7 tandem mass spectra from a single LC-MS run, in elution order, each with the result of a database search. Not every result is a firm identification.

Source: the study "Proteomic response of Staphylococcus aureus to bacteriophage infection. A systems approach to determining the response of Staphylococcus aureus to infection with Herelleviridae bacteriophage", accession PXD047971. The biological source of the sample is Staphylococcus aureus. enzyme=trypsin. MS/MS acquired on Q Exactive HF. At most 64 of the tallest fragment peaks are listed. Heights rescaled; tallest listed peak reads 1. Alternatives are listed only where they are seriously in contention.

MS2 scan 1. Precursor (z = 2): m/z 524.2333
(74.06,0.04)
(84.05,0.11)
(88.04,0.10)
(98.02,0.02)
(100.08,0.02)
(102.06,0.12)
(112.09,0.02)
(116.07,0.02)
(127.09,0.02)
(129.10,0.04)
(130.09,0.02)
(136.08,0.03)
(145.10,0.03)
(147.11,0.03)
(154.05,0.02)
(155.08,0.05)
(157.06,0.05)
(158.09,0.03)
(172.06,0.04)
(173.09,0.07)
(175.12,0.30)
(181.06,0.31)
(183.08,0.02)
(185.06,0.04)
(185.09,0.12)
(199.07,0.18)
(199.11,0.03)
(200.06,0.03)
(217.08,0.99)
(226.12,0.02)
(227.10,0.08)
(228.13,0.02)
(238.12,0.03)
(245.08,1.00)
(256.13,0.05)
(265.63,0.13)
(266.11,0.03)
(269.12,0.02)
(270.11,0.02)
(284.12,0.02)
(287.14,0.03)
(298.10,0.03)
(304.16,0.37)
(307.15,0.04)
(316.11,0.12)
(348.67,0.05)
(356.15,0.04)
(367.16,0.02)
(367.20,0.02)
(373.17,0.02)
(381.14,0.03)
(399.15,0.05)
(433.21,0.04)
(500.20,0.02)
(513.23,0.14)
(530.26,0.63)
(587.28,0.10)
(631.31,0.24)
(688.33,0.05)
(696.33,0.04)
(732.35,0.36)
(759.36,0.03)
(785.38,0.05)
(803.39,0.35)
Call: DEATTPEER (99%)
Error: +0.4 ppm
Bonds covered: 7 of 8
Neutral mass: 1046.452 Da
Interpreted peaks:
(74.06,0.04) <T immonium>
(84.05,0.11) <E-H2O immonium>
(88.04,0.10) <a1>
(98.02,0.02) <none>
(100.08,0.02) <none>
(102.06,0.12) <E immonium>
(112.09,0.02) <R-NH3 immonium>
(116.07,0.02) <none>
(127.09,0.02) <none>
(129.10,0.04) <none>
(130.09,0.02) <none>
(136.08,0.03) <none>
(145.10,0.03) <int. AT-CO>
(147.11,0.03) <none>
(154.05,0.02) <none>
(155.08,0.05) <int. AT-H2O>
(157.06,0.05) <none>
(158.09,0.03) <y1-NH3>
(172.06,0.04) <none>
(173.09,0.07) <int. AT>
(175.12,0.30) <y1>
(181.06,0.31) <none>
(183.08,0.02) <none>
(185.06,0.04) <none>
(185.09,0.12) <none>
(199.07,0.18) <none>
(199.11,0.03) <int. TP>
(200.06,0.03) <none>
(217.08,0.99) <a2>
(226.12,0.02) <none>
(227.10,0.08) <int. PE>
(228.13,0.02) <none>
(238.12,0.03) <none>
(245.08,1.00) <b2>
(256.13,0.05) <none>
(265.63,0.13) <y4^2+>
(266.11,0.03) <none>
(269.12,0.02) <none>
(270.11,0.02) <none>
(284.12,0.02) <none>
(287.14,0.03) <y2-NH3>
(298.10,0.03) <b3-H2O>
(304.16,0.37) <y2>
(307.15,0.04) <y5-H2O^2+>
(316.11,0.12) <b3>
(348.67,0.05) <none>
(356.15,0.04) <int. PEE>
(367.16,0.02) <none>
(367.20,0.02) <none>
(373.17,0.02) <none>
(381.14,0.03) <none>
(399.15,0.05) <b4-H2O>
(433.21,0.04) <y3>
(500.20,0.02) <b5-H2O>
(513.23,0.14) <y4-NH3>
(530.26,0.63) <y4>
(587.28,0.10) <none>
(631.31,0.24) <y5>
(688.33,0.05) <none>
(696.33,0.04) <none>
(732.35,0.36) <y6>
(759.36,0.03) <none>
(785.38,0.05) <y7-H2O>
(803.39,0.35) <y7>

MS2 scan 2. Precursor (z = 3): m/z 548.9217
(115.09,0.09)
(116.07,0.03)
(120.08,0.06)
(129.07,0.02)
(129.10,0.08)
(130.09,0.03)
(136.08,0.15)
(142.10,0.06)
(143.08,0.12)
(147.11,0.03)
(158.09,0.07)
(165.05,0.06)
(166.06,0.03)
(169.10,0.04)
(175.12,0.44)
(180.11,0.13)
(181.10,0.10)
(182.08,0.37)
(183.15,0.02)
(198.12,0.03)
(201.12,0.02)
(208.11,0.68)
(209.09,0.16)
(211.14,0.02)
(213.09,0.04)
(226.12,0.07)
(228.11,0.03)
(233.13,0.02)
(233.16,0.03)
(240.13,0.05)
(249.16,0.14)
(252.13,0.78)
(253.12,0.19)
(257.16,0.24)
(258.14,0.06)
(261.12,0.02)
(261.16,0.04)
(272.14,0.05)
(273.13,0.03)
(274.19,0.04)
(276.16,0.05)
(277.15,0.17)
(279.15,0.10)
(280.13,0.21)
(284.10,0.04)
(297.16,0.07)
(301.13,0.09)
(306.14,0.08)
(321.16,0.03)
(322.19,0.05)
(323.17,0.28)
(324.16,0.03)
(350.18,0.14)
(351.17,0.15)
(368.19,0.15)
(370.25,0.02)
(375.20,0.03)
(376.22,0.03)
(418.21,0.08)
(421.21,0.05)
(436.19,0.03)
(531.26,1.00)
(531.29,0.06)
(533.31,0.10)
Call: YHPDINKEEGADEK (60%)
Neutral mass: 1643.743 Da
Interpreted peaks:
(115.09,0.09) <none>
(116.07,0.03) <none>
(120.08,0.06) <none>
(129.07,0.02) <none>
(129.10,0.08) <y1-H2O>
(130.09,0.03) <y1-NH3>
(136.08,0.15) <Y immonium>
(142.10,0.06) <none>
(143.08,0.12) <none>
(147.11,0.03) <y1>
(158.09,0.07) <none>
(165.05,0.06) <none>
(166.06,0.03) <none>
(169.10,0.04) <none>
(175.12,0.44) <none>
(180.11,0.13) <none>
(181.10,0.10) <none>
(182.08,0.37) <none>
(183.15,0.02) <none>
(198.12,0.03) <none>
(201.12,0.02) <none>
(208.11,0.68) <none>
(209.09,0.16) <none>
(211.14,0.02) <none>
(213.09,0.04) <none>
(226.12,0.07) <none>
(228.11,0.03) <none>
(233.13,0.02) <none>
(233.16,0.03) <none>
(240.13,0.05) <none>
(249.16,0.14) <none>
(252.13,0.78) <none>
(253.12,0.19) <none>
(257.16,0.24) <none>
(258.14,0.06) <y2-H2O>
(261.12,0.02) <none>
(261.16,0.04) <none>
(272.14,0.05) <none>
(273.13,0.03) <a2>
(274.19,0.04) <none>
(276.16,0.05) <y2>
(277.15,0.17) <none>
(279.15,0.10) <none>
(280.13,0.21) <none>
(284.10,0.04) <none>
(297.16,0.07) <none>
(301.13,0.09) <b2>
(306.14,0.08) <none>
(321.16,0.03) <none>
(322.19,0.05) <none>
(323.17,0.28) <none>
(324.16,0.03) <none>
(350.18,0.14) <none>
(351.17,0.15) <none>
(368.19,0.15) <none>
(370.25,0.02) <none>
(375.20,0.03) <none>
(376.22,0.03) <none>
(418.21,0.08) <none>
(421.21,0.05) <none>
(436.19,0.03) <none>
(531.26,1.00) <none>
(531.29,0.06) <none>
(533.31,0.10) <none>

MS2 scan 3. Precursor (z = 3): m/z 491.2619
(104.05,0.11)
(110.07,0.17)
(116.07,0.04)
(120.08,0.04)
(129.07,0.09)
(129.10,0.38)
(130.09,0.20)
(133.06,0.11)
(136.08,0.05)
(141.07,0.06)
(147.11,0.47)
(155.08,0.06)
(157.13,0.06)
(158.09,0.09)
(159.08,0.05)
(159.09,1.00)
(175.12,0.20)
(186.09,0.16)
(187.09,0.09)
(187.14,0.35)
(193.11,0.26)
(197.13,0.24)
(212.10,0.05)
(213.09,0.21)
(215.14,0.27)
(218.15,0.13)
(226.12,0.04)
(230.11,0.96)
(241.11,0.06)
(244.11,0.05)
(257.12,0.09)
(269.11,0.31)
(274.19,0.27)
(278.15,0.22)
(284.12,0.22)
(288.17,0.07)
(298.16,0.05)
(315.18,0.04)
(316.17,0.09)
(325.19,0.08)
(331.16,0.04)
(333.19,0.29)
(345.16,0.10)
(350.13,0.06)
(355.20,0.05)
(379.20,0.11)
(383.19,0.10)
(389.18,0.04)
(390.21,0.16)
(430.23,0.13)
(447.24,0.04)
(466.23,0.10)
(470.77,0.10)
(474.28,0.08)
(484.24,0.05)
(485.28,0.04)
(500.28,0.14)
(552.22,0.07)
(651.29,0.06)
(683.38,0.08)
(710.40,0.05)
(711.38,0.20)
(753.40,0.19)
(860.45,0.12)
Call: EIANAISTNKPDAK (90%)
Error: -2.7 ppm
Bonds covered: 4 of 13
Neutral mass: 1470.764 Da
Interpreted peaks:
(104.05,0.11) <none>
(110.07,0.17) <none>
(116.07,0.04) <none>
(120.08,0.04) <none>
(129.07,0.09) <none>
(129.10,0.38) <y1-H2O>
(130.09,0.20) <y1-NH3>
(133.06,0.11) <none>
(136.08,0.05) <none>
(141.07,0.06) <none>
(147.11,0.47) <y1>
(155.08,0.06) <none>
(157.13,0.06) <none>
(158.09,0.09) <none>
(159.08,0.05) <none>
(159.09,1.00) <none>
(175.12,0.20) <none>
(186.09,0.16) <none>
(187.09,0.09) <none>
(187.14,0.35) <none>
(193.11,0.26) <none>
(197.13,0.24) <none>
(212.10,0.05) <none>
(213.09,0.21) <none>
(215.14,0.27) <a2>
(218.15,0.13) <y2>
(226.12,0.04) <none>
(230.11,0.96) <none>
(241.11,0.06) <none>
(244.11,0.05) <none>
(257.12,0.09) <none>
(269.11,0.31) <none>
(274.19,0.27) <none>
(278.15,0.22) <none>
(284.12,0.22) <none>
(288.17,0.07) <none>
(298.16,0.05) <none>
(315.18,0.04) <none>
(316.17,0.09) <none>
(325.19,0.08) <none>
(331.16,0.04) <none>
(333.19,0.29) <none>
(345.16,0.10) <none>
(350.13,0.06) <none>
(355.20,0.05) <none>
(379.20,0.11) <none>
(383.19,0.10) <none>
(389.18,0.04) <none>
(390.21,0.16) <none>
(430.23,0.13) <y4>
(447.24,0.04) <none>
(466.23,0.10) <none>
(470.77,0.10) <none>
(474.28,0.08) <none>
(484.24,0.05) <none>
(485.28,0.04) <none>
(500.28,0.14) <none>
(552.22,0.07) <none>
(651.29,0.06) <none>
(683.38,0.08) <none>
(710.40,0.05) <none>
(711.38,0.20) <none>
(753.40,0.19) <none>
(860.45,0.12) <y8>

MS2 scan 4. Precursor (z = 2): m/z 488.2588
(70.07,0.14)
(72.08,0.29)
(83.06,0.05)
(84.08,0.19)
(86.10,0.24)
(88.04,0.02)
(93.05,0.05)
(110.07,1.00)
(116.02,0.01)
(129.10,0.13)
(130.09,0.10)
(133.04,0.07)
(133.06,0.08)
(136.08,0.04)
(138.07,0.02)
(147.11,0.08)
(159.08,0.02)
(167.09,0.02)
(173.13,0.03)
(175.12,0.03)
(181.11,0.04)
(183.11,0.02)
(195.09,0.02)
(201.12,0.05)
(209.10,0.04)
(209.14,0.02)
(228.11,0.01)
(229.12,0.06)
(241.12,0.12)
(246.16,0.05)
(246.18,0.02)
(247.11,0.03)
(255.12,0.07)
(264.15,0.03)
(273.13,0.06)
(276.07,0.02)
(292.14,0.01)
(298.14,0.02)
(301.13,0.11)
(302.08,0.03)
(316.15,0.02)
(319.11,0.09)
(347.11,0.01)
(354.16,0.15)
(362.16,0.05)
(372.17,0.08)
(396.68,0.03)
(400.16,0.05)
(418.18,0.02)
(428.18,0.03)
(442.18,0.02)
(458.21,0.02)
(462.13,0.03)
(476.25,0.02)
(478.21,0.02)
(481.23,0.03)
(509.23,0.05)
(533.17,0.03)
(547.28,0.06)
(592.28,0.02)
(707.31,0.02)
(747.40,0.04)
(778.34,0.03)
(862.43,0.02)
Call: IDSLATEAR (90%)
Error: -0.2 ppm
Bonds covered: 7 of 8
Protein match: tRNA uridine 5-carboxymethylaminomethyl modification enzyme MnmG (mnmG, P64229)
Neutral mass: 974.503 Da
Interpreted peaks:
(70.07,0.14) <none>
(72.08,0.29) <none>
(83.06,0.05) <none>
(84.08,0.19) <none>
(86.10,0.24) <L/I immonium>
(88.04,0.02) <D immonium>
(93.05,0.05) <none>
(110.07,1.00) <none>
(116.02,0.01) <none>
(129.10,0.13) <none>
(130.09,0.10) <none>
(133.04,0.07) <none>
(133.06,0.08) <none>
(136.08,0.04) <none>
(138.07,0.02) <none>
(147.11,0.08) <none>
(159.08,0.02) <none>
(167.09,0.02) <none>
(173.13,0.03) <none>
(175.12,0.03) <y1>
(181.11,0.04) <none>
(183.11,0.02) <none>
(195.09,0.02) <none>
(201.12,0.05) <a2>
(209.10,0.04) <none>
(209.14,0.02) <none>
(228.11,0.01) <none>
(229.12,0.06) <b2>
(241.12,0.12) <none>
(246.16,0.05) <y2>
(246.18,0.02) <none>
(247.11,0.03) <none>
(255.12,0.07) <none>
(264.15,0.03) <none>
(273.13,0.06) <none>
(276.07,0.02) <none>
(292.14,0.01) <none>
(298.14,0.02) <b3-H2O>
(301.13,0.11) <none>
(302.08,0.03) <none>
(316.15,0.02) <b3>
(319.11,0.09) <none>
(347.11,0.01) <none>
(354.16,0.15) <none>
(362.16,0.05) <none>
(372.17,0.08) <none>
(396.68,0.03) <none>
(400.16,0.05) <none>
(418.18,0.02) <none>
(428.18,0.03) <none>
(442.18,0.02) <none>
(458.21,0.02) <none>
(462.13,0.03) <none>
(476.25,0.02) <y4>
(478.21,0.02) <none>
(481.23,0.03) <none>
(509.23,0.05) <none>
(533.17,0.03) <none>
(547.28,0.06) <y5>
(592.28,0.02) <none>
(707.31,0.02) <none>
(747.40,0.04) <y7>
(778.34,0.03) <none>
(862.43,0.02) <y8>

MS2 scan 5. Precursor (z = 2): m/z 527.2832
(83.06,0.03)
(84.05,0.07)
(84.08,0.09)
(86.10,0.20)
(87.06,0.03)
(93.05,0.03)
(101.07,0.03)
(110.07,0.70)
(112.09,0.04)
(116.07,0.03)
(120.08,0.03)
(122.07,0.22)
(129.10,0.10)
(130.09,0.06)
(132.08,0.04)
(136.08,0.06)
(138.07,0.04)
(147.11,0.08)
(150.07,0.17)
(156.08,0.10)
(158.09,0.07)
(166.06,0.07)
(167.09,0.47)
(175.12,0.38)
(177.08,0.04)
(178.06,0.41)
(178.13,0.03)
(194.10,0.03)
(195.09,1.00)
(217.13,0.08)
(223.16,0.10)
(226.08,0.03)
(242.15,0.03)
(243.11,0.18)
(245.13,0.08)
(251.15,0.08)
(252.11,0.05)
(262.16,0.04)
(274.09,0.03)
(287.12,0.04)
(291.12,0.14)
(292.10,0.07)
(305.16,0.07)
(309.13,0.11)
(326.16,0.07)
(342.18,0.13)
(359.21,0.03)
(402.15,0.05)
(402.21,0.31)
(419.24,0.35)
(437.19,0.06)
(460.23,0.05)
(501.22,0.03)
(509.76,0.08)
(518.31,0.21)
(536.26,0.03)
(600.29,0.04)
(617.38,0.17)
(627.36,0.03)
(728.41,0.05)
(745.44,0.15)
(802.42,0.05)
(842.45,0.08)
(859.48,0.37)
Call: GHNQVVPFR (99%)
Error: +0.3 ppm
Bonds covered: 6 of 8
Protein match: Lipoteichoic acid synthase (ltaS, Q99VQ4)
Neutral mass: 1052.552 Da
Interpreted peaks:
(83.06,0.03) <none>
(84.05,0.07) <Q-NH3 immonium>
(84.08,0.09) <none>
(86.10,0.20) <none>
(87.06,0.03) <N immonium>
(93.05,0.03) <none>
(101.07,0.03) <Q immonium>
(110.07,0.70) <H immonium>
(112.09,0.04) <R-NH3 immonium>
(116.07,0.03) <none>
(120.08,0.03) <F immonium>
(122.07,0.22) <none>
(129.10,0.10) <none>
(130.09,0.06) <none>
(132.08,0.04) <none>
(136.08,0.06) <none>
(138.07,0.04) <none>
(147.11,0.08) <none>
(150.07,0.17) <none>
(156.08,0.10) <none>
(158.09,0.07) <y1-NH3>
(166.06,0.07) <none>
(167.09,0.47) <a2>
(175.12,0.38) <y1>
(177.08,0.04) <b2-H2O>
(178.06,0.41) <none>
(178.13,0.03) <none>
(194.10,0.03) <none>
(195.09,1.00) <b2>
(217.13,0.08) <int. PF-CO>
(223.16,0.10) <none>
(226.08,0.03) <none>
(242.15,0.03) <none>
(243.11,0.18) <int. NQ>
(245.13,0.08) <int. PF>
(251.15,0.08) <none>
(252.11,0.05) <int. HN>
(262.16,0.04) <none>
(274.09,0.03) <none>
(287.12,0.04) <none>
(291.12,0.14) <b3-H2O>
(292.10,0.07) <b3-NH3>
(305.16,0.07) <y2-NH3>
(309.13,0.11) <b3>
(326.16,0.07) <none>
(342.18,0.13) <int. NQV>
(359.21,0.03) <none>
(402.15,0.05) <none>
(402.21,0.31) <y3-NH3>
(419.24,0.35) <y3>
(437.19,0.06) <b4>
(460.23,0.05) <none>
(501.22,0.03) <none>
(509.76,0.08) <none>
(518.31,0.21) <y4>
(536.26,0.03) <b5>
(600.29,0.04) <none>
(617.38,0.17) <y5>
(627.36,0.03) <none>
(728.41,0.05) <y6-NH3>
(745.44,0.15) <y6>
(802.42,0.05) <none>
(842.45,0.08) <y7-NH3>
(859.48,0.37) <y7>

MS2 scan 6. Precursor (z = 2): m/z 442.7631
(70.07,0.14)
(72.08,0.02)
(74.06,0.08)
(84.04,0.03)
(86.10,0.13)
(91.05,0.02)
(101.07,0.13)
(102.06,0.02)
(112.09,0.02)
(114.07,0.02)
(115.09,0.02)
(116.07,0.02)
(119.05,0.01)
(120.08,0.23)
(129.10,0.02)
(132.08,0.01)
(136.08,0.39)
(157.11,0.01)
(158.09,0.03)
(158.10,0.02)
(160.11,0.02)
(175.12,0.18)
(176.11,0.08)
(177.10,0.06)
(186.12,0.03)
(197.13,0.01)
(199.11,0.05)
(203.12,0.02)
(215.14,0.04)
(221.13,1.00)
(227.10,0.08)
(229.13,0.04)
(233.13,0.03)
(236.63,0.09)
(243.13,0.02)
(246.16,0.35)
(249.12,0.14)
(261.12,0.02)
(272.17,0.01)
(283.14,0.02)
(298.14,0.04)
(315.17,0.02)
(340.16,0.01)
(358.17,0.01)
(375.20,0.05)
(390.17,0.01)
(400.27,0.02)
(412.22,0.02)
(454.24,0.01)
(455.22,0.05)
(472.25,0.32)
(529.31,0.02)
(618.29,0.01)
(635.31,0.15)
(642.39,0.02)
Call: IEIEKPR (90%)
Error: -1.2 ppm
Bonds covered: 5 of 6
Protein match: DNA-directed RNA polymerase subunit alpha (rpoA, P66705)
Neutral mass: 883.512 Da
Interpreted peaks:
(70.07,0.14) <P immonium>
(72.08,0.02) <none>
(74.06,0.08) <none>
(84.04,0.03) <E-H2O immonium>
(86.10,0.13) <L/I immonium>
(91.05,0.02) <none>
(101.07,0.13) <none>
(102.06,0.02) <E immonium>
(112.09,0.02) <R-NH3 immonium>
(114.07,0.02) <none>
(115.09,0.02) <none>
(116.07,0.02) <none>
(119.05,0.01) <none>
(120.08,0.23) <none>
(129.10,0.02) <none>
(132.08,0.01) <none>
(136.08,0.39) <none>
(157.11,0.01) <y1-H2O>
(158.09,0.03) <y1-NH3>
(158.10,0.02) <none>
(160.11,0.02) <none>
(175.12,0.18) <y1>
(176.11,0.08) <none>
(177.10,0.06) <none>
(186.12,0.03) <none>
(197.13,0.01) <none>
(199.11,0.05) <none>
(203.12,0.02) <none>
(215.14,0.04) <a2>
(221.13,1.00) <none>
(227.10,0.08) <none>
(229.13,0.04) <none>
(233.13,0.03) <none>
(236.63,0.09) <none>
(243.13,0.02) <b2>
(246.16,0.35) <none>
(249.12,0.14) <none>
(261.12,0.02) <none>
(272.17,0.01) <y2>
(283.14,0.02) <none>
(298.14,0.04) <none>
(315.17,0.02) <none>
(340.16,0.01) <none>
(358.17,0.01) <none>
(375.20,0.05) <none>
(390.17,0.01) <none>
(400.27,0.02) <y3>
(412.22,0.02) <none>
(454.24,0.01) <none>
(455.22,0.05) <none>
(472.25,0.32) <none>
(529.31,0.02) <y4>
(618.29,0.01) <none>
(635.31,0.15) <none>
(642.39,0.02) <y5>

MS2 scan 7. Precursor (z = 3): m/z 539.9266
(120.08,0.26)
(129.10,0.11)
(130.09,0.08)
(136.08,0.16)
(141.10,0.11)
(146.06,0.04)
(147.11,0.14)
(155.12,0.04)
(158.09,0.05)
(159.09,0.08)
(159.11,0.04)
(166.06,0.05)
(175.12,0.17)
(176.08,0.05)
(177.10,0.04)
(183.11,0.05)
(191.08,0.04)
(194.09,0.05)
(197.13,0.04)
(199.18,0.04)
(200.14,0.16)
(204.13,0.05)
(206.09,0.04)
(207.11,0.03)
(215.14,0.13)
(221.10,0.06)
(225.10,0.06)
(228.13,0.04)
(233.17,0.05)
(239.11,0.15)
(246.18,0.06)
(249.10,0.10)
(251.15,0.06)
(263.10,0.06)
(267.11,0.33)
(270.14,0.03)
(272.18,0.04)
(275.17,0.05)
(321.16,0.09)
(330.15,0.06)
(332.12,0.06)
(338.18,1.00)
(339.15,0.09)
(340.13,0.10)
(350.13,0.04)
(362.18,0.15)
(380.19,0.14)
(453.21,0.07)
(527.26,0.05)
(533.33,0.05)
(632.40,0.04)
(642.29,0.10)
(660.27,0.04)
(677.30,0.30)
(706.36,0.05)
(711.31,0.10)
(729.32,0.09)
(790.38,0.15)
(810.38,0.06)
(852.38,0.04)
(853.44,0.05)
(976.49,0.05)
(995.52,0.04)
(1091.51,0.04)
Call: HEIFDSVIHSDYR (99%)
Error: -0.2 ppm
Bonds covered: 10 of 12
Neutral mass: 1616.758 Da
Interpreted peaks:
(120.08,0.26) <F immonium>
(129.10,0.11) <none>
(130.09,0.08) <none>
(136.08,0.16) <Y immonium>
(141.10,0.11) <none>
(146.06,0.04) <none>
(147.11,0.14) <none>
(155.12,0.04) <none>
(158.09,0.05) <y1-NH3>
(159.09,0.08) <none>
(159.11,0.04) <none>
(166.06,0.05) <none>
(175.12,0.17) <y1>
(176.08,0.05) <none>
(177.10,0.04) <none>
(183.11,0.05) <none>
(191.08,0.04) <none>
(194.09,0.05) <none>
(197.13,0.04) <none>
(199.18,0.04) <none>
(200.14,0.16) <none>
(204.13,0.05) <none>
(206.09,0.04) <none>
(207.11,0.03) <none>
(215.14,0.13) <none>
(221.10,0.06) <none>
(225.10,0.06) <int. HS>
(228.13,0.04) <none>
(233.17,0.05) <none>
(239.11,0.15) <a2>
(246.18,0.06) <none>
(249.10,0.10) <b2-H2O>
(251.15,0.06) <int. IH>
(263.10,0.06) <int. FD>
(267.11,0.33) <b2>
(270.14,0.03) <none>
(272.18,0.04) <none>
(275.17,0.05) <none>
(321.16,0.09) <y2-NH3>
(330.15,0.06) <y5-H2O^2+>
(332.12,0.06) <int. FDS-H2O>
(338.18,1.00) <y2>
(339.15,0.09) <y5^2+>
(340.13,0.10) <int. HSD>
(350.13,0.04) <int. FDS>
(362.18,0.15) <b3-H2O>
(380.19,0.14) <b3>
(453.21,0.07) <y3>
(527.26,0.05) <b4>
(533.33,0.05) <none>
(632.40,0.04) <none>
(642.29,0.10) <b5>
(660.27,0.04) <y5-NH3>
(677.30,0.30) <y5>
(706.36,0.05) <none>
(711.31,0.10) <b6-H2O>
(729.32,0.09) <b6>
(790.38,0.15) <y6>
(810.38,0.06) <b7-H2O>
(852.38,0.04) <none>
(853.44,0.05) <none>
(976.49,0.05) <y8>
(995.52,0.04) <none>
(1091.51,0.04) <y9>